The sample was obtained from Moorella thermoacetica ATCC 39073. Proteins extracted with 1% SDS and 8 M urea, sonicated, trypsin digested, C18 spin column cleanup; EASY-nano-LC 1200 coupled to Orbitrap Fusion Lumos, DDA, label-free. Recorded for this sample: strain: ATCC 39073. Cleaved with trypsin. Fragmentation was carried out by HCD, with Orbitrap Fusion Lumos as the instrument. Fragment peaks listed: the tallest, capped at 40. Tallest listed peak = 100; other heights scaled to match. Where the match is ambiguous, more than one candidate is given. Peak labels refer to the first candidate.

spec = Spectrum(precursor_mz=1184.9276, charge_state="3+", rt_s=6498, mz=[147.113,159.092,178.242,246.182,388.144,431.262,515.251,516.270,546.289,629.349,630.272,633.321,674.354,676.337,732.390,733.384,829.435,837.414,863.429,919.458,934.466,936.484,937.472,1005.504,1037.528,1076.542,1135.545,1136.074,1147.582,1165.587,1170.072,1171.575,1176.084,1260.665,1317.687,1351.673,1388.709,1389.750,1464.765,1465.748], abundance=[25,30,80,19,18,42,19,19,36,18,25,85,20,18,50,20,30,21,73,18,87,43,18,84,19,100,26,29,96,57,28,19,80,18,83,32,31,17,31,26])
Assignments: 147.11 is y1, 159.09 is imm. W, 246.18 is y2, 388.14 is internal SDNA, 431.26 is b4, 546.29 is y5, 633.32 is y6, 674.35 is b6, 732.39 is y7, 837.41 is b7, 863.43 is y8, 919.46 is b8-NH3, 934.47 is y9, 936.48 is b8, 1005.50 is y10, 1037.53 is b9, 1076.54 is y11, 1147.58 is y12, 1165.59 is b11, 1260.67 is y13, 1317.69 is y14, 1351.67 is b12, 1464.77 is b13
Likeliest peptide: LFGLNEYVTGAWIGGSELADAAGLAAAAMVSDNAVK (prob. 0.99)
Modified residues: none
Calculated monoisotopic mass: 3551.7606 Da
Explained intensity: 68%
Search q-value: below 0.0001
Neutral mass: 3551.761 Da